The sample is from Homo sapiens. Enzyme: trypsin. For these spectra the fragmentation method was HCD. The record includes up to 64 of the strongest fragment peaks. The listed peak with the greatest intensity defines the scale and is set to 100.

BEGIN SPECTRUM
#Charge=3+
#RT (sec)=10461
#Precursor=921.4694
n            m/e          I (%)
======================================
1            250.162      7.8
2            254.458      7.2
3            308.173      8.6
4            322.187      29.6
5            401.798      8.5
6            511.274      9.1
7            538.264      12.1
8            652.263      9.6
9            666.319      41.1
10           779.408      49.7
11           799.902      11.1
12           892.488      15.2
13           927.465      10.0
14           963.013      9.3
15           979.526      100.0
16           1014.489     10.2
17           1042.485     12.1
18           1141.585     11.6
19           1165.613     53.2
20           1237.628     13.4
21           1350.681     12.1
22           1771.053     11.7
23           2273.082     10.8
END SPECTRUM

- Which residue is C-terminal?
  Arginine, written R.

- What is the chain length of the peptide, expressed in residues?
  25 residues long.

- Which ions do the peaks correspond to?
  y2 +FR = 322.19, y4 +TD = 538.26, y5 +Q = 666.32, y6 +I = 779.41, y7 +I = 892.49, y8 +S = 979.53, y9 +W = 1165.61, y11 +NA = 1350.68, b3 +GLH = 308.17, b9 = 927.47, b10 +N[Deamidated] = 1042.49, b11 +V = 1141.59

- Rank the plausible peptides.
  * GLHLYGTQGN[Deamidated]VGLTNAWSIIQTDFR (fairly high)
* GLHLYGTQ[Deamidated]GNVGLTNAWSIIQTDFR (very low)
The site of the modification is ambiguous.

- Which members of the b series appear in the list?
  b3, b9, b10 and b11.

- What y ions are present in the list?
  y2, y4, y5, y6, y7, y8, y9 and y11.